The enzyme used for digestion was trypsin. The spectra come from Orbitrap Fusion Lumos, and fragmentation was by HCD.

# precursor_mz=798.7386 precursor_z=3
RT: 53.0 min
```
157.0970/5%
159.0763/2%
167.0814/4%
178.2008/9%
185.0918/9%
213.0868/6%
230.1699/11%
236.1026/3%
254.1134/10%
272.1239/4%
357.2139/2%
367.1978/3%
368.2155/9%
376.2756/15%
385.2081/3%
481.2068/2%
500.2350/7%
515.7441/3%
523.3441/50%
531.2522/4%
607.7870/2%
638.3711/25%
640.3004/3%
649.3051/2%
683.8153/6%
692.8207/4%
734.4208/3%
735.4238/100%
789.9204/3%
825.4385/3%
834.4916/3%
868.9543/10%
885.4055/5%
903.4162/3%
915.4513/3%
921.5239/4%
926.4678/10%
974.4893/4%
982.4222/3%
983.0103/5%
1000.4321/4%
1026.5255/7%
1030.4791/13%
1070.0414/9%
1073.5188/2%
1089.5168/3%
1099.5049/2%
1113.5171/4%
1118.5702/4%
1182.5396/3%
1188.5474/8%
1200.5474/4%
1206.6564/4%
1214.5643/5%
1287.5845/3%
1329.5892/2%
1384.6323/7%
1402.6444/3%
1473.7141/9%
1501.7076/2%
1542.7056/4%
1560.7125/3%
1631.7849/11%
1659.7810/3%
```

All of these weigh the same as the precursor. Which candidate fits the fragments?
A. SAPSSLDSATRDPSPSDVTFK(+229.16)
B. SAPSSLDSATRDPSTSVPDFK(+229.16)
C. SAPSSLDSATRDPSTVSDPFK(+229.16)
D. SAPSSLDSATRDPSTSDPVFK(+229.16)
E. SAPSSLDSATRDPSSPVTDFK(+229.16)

Chosen: B (SAPSSLDSATRDPSTSVPDFK(+229.16)). b and y ions matched: 14 for A, 21 for B, 18 for C, 17 for D and 15 for E.

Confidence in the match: 99%
Peak annotations: 735.4238 -> y4; 523.3441 -> y2; 638.3711 -> y3; 376.2756 -> y1; 1631.7849 -> a17; 230.1699 -> whole tag; 926.4678 -> y15++; 868.9543 -> y14++; 254.1134 -> int(PSS-H2O); 185.0918 -> int(PS); 368.2155 -> y4++; 1070.0414 -> y18++; 1188.5474 -> b12; 500.2350 -> int(PSSLD); 1026.5255 -> y17++; 213.0868 -> int(DP); 157.0970 -> int(PS-CO); 983.0103 -> y16++; 272.1239 -> int(PSS); 1206.6564 -> y9; 974.4893 -> y16-NH3++; 167.0814 -> int(PS-H2O); 921.5239 -> y6; 1118.5702 -> y19++; 1542.7056 -> b16-H2O; 1560.7125 -> b16; 825.4385 -> y13++; 834.4916 -> y5; 789.9204 -> y12++; 1659.7810 -> b17; 385.2081 -> int(PSSL); 159.0763 -> b2; 1073.5188 -> b11